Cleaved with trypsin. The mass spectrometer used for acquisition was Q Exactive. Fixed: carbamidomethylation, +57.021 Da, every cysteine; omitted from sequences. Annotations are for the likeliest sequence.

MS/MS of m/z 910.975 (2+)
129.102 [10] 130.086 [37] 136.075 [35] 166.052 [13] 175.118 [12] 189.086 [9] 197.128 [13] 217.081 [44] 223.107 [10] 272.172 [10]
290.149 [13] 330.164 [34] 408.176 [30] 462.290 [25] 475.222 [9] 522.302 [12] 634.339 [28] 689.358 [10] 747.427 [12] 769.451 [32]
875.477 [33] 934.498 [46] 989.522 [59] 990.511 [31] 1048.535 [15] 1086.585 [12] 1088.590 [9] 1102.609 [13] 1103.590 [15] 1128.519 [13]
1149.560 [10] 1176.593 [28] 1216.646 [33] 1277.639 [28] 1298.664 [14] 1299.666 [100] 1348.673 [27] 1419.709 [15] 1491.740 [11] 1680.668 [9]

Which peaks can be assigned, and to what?
ion	m/z
y4	462.29
y6	634.34
y7	747.43
y9	875.48
y10	989.52
y11	1102.61
y12	1216.65
b2	217.08
b3	330.16
y1-H2O	129.10
y1-NH3	130.09
a2	189.09

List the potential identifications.
SEIFQNLNGALGDTTLK
Conf.: 99%

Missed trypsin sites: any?
The peptide contains none.

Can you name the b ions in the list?
b2 and b3.

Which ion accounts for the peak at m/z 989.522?
m/z 989.522 is due to y10, that is, the last 10 residues (NGALGDTTLK), charge 1+.